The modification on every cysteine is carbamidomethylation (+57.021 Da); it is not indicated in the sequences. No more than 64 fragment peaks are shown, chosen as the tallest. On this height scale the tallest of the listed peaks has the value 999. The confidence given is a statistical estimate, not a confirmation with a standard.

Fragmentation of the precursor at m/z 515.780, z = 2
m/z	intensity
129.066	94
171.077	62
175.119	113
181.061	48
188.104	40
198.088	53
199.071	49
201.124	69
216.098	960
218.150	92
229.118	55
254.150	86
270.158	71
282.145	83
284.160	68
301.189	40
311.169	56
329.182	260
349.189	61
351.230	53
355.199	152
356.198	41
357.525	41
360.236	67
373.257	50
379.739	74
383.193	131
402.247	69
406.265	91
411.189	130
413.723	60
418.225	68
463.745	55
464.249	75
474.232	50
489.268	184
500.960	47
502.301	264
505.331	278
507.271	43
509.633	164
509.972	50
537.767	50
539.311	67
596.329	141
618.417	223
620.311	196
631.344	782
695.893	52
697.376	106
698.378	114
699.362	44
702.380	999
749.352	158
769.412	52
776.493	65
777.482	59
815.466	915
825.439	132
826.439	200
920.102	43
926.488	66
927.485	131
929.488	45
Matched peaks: 702.380 is y6+ | 216.098 is b2+ | 815.466 is y7+ | 631.344 is y5+ | 502.301 is y4+ | 329.182 is b3+ | 383.193 is b4-NH3+ | 175.119 is y1+ | 201.124 is Q[Deamidated]V-CO internal | 311.169 is b3-H2O+ | 229.118 is Q[Deamidated]V internal | 198.088 is b2-H2O+ | 373.257 is y3+ | 199.071 is b2-NH3+ | 507.271 is prec-NH3++ | 188.104 is a2+ | 301.189 is a3+
Possible peptides:
  TNLAEQ[Deamidated]VVR (99%)
Mods: deamidation on Q6; Formula: C43H75N13O16; Monoisotopic mass: 1029.5455 Da; Explained intensity: 53%; Bond coverage: 6 of 8; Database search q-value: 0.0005; Source protein: Sporulation initiation inhibitor protein Soj (soj, A0A0D8FT42); Species: Ferrimicrobium acidiphilum; Neutral mass: 1029.545 Da

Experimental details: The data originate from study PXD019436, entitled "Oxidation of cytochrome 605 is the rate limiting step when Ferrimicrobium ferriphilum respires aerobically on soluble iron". The specimen is from Ferrimicrobium acidiphilum DSM 19497. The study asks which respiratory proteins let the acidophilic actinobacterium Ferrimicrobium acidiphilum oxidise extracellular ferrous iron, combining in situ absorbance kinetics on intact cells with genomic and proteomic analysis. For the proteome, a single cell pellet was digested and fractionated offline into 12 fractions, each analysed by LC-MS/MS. Recorded for this sample: strain: DSM 19497; material: cells. Digest: trypsin. The spectra come from Orbitrap Fusion, and fragmentation was by HCD.